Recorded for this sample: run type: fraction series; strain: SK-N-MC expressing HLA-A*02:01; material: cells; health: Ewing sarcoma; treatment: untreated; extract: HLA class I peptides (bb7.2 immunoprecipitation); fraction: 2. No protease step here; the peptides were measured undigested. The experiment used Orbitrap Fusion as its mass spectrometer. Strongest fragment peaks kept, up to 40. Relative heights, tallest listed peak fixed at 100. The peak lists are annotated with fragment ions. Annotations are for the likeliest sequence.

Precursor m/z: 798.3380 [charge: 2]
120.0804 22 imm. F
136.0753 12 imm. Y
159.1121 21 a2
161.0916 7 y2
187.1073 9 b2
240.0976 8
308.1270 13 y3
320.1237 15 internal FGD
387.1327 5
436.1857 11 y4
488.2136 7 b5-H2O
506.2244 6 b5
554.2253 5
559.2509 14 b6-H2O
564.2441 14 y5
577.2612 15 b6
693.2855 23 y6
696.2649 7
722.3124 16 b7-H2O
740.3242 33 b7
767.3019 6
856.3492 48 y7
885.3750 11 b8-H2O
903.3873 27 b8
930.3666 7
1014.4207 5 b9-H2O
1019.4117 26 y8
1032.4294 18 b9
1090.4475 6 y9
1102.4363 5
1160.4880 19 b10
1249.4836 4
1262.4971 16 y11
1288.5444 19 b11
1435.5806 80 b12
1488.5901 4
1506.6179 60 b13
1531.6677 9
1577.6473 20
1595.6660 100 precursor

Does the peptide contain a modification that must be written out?
Yes. To be listed: oxidation on M12.

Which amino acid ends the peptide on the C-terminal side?
The residue is alanine (A).

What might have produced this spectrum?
{"SVFGDAYYEQQM[Oxidation]AA": "confident"}

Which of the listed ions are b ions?
b2, b5, b6, b7, b8, b9, b10, b11, b12 and b13.

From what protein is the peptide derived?
CREB-regulated transcription coactivator 1 (CRTC1, Q6UUV9), residues 482 to 495.

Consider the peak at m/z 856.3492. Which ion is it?
It is y7 at m/z 856.3492: the last 7 residues (YEQQMAA), charge 1+.

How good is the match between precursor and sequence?
The deviation from the calculated m/z of 798.3378 is +0.3 ppm.